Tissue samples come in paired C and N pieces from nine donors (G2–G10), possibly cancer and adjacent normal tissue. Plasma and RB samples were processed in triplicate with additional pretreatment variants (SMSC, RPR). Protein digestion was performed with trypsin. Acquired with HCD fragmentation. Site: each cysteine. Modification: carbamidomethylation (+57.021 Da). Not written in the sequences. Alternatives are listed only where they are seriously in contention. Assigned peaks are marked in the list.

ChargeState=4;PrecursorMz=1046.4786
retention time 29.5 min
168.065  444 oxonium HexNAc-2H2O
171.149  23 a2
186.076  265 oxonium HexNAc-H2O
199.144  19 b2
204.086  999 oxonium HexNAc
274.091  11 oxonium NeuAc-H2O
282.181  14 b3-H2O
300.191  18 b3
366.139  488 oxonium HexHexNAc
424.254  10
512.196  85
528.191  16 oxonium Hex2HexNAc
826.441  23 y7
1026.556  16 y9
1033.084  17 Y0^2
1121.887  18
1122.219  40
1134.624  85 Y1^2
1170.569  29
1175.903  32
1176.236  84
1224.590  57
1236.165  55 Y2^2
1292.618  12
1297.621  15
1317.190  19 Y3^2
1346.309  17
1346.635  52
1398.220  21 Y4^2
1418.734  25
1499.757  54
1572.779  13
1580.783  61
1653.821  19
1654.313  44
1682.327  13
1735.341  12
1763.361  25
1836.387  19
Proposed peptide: VVTVAALGTNISIHKDEIGK carrying about 2117 Da of N-glycan of unsettled composition, taking the precursor as the M+1 isotope peak
Probability correct: 90%
Competing matches: none